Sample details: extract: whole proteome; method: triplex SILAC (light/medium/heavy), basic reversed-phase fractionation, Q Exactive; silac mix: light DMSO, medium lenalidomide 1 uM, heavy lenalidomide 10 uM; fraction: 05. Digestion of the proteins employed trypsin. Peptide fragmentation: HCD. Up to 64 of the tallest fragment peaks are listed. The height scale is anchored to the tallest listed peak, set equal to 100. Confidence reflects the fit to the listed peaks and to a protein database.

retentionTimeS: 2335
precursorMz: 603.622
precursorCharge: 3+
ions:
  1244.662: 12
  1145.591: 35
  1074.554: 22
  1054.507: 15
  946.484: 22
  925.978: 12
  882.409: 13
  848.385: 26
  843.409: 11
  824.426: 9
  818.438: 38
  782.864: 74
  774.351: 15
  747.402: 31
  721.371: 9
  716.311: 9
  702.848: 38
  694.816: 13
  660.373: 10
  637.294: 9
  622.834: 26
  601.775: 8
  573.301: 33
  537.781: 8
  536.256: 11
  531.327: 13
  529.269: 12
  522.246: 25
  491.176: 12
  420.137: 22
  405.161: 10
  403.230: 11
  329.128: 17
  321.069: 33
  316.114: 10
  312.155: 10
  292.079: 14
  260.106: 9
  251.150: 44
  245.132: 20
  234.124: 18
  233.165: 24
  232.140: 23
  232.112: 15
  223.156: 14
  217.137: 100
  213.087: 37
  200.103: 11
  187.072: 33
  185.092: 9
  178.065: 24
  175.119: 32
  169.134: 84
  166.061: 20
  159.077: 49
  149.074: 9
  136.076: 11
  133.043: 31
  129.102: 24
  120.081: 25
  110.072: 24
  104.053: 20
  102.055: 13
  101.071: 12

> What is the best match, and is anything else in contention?
IMC[Carbamidomethyl]C[Carbamidomethyl]VAQQASEKIDR (prob. 0.99)

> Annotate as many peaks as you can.
a(2) 217.137
y(13)²⁺ 782.864
int AS 159.077
y(12)²⁺ 702.848
y(7) 818.438
y(10) 1145.591
int C[Carbamidomethyl]C[Carbamidomethyl] 321.069
y(10)²⁺ 573.301
y(1) 175.119
y(6) 747.402
immonium C(cam) 133.043
y(14)²⁺ 848.385
y(11)²⁺ 622.834
y(13)³⁺ 522.246
int C[Carbamidomethyl]C[Carbamidomethyl]V 420.137
y(9) 1074.554
immonium M 104.053
b(2) 245.132
int C[Carbamidomethyl]V-CO 232.112
y(13)-NH3²⁺ 774.351
int MC[Carbamidomethyl] 292.079
y(4) 531.327
b(12)-H2O²⁺ 694.816
immonium E 102.055
immonium Q 101.071
y(9)-NH3²⁺ 529.269
int C[Carbamidomethyl]C[Carbamidomethyl]VA 491.176
y(11) 1244.662
y(3) 403.230
int AQ 200.103
y(5) 660.373
b(3) 405.161
int C[Carbamidomethyl]V 260.106
y(9)²⁺ 537.781